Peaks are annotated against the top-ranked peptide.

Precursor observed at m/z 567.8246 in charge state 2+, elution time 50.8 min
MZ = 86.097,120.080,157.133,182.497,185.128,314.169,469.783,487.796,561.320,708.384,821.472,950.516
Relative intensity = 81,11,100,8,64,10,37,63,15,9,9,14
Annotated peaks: y5 561.32 | y6 708.38 | y7 821.47 | y8 950.52 | b2 185.13 | b3 314.17 | a2 157.13 | imm. L/I 86.10 | imm. F 120.08
Ranked matches: {"AIELFTEAIK": 0.90}
PTMs: none | Monoisotopic mass: 1133.6332 Da | Bonds covered: 4 of 9 | Protein: MGC78939 protein (st13.S, Q6DEC8) | Protein positions: 131-140 | Species: Xenopus laevis | Order not shown by the fragments: A1-I2, T6-K10

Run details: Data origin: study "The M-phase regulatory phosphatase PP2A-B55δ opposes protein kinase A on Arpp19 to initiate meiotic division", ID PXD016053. Taxon: Xenopus laevis. Proteins trypsin-digested overnight, desalted on ZipTip C18; nanoLC (50 cm PepMap C18, 98 min gradient) on Q Exactive Plus, full scan 70,000 resolution, HCD Top20 data-dependent MS/MS. The proteins had been digested by trypsin. The measurements were made on Q Exactive Plus.